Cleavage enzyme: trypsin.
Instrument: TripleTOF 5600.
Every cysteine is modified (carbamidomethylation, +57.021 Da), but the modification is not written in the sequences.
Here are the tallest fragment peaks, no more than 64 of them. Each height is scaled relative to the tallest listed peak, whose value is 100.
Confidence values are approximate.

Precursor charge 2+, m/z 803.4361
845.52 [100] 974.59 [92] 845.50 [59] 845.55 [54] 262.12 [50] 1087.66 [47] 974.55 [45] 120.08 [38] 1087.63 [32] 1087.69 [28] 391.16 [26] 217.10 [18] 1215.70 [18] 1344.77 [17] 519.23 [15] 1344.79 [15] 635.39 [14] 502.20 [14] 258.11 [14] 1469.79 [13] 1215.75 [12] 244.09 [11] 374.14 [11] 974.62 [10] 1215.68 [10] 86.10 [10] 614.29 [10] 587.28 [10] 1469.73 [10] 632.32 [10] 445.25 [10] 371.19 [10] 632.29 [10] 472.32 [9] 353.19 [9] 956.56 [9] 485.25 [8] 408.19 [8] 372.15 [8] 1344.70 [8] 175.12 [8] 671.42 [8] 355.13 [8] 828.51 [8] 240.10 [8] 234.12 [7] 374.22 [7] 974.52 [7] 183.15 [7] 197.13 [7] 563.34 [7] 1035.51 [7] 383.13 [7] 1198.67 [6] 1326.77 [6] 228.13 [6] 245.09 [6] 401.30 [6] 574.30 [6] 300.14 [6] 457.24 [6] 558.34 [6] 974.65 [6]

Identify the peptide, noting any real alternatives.
FNEQIEPIYALLR
Reliability: 0.99

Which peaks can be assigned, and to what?
- imm. L/I, 86.10
- imm. F, 120.08
- y1, 175.12
- a2, 234.12
- int. EQ, 258.11
- b2, 262.12
- int. NEQ, 372.15
- b3-NH3, 374.14
- b3, 391.16
- y3, 401.30
- int. PIYA, 445.25
- y4, 472.32
- b4-NH3, 502.20
- b4, 519.23
- b5-H2O, 614.29
- b5, 632.32
- y5, 635.39
- int. PIYALL, 671.42
- y7-NH3, 828.51
- y7, 845.52
- y8-H2O, 956.56
- y8, 974.59
- y9, 1087.66
- y10, 1215.70
- y11-H2O, 1326.77
- y11, 1344.77

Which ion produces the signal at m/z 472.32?
The ion observed at m/z 472.32 is y4. It represents the last 4 residues (ALLR), charge 1+.

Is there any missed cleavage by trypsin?
Missed sites: 0.